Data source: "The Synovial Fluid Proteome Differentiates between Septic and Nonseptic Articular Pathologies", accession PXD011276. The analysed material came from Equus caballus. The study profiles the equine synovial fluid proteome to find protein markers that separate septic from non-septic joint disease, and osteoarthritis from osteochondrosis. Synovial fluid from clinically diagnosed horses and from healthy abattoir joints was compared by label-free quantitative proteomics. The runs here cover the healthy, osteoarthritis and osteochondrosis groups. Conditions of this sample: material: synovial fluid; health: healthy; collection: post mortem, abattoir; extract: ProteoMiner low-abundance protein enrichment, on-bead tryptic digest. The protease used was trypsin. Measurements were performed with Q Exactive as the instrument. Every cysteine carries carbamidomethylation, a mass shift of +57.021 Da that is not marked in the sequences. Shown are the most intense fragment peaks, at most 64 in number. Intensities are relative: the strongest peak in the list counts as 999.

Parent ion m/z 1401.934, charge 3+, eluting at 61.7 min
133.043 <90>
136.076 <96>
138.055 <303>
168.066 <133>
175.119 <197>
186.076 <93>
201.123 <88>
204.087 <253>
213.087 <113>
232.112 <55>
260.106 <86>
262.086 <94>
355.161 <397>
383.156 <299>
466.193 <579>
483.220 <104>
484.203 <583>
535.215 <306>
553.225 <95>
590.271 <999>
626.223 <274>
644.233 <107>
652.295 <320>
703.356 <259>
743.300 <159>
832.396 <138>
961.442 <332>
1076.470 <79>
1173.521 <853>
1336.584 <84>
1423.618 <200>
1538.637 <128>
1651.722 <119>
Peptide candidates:
- [Gln->pyro-Glu]-QGDVTCVCGVGWAGDGYICGKDVDIDSYPDEELPCSAR: good
Modified residues: cyclisation to pyroglutamate on the N-terminus | Chemical formula: C176H263N47O65S4 | Calculated mass: 4202.7602 Da | Explained intensity: 80% | Bond coverage: 15 of 37 | Precursor neutral mass: 4202.780 Da | Order taken from the database: Q1-V4, C8-D24, P34-A37
Peaks accounted for:
175.119,y1
590.271,y5
703.356,y6
832.396,y7
961.442,y8
1076.470,y9
1173.521,y10
1336.584,y11
1423.618,y12
1538.637,y13
1651.722,y14
383.156,b4
484.203,b5
644.233,b6
743.300,b7
466.193,b5-18
626.223,b6-18
355.161,a4
201.123,int(VT)
213.087,int(PD)
232.112,int(CV-28)
260.106,int(CV)
262.086,int(TC)
133.043,immonium C(cam)
136.076,immonium Y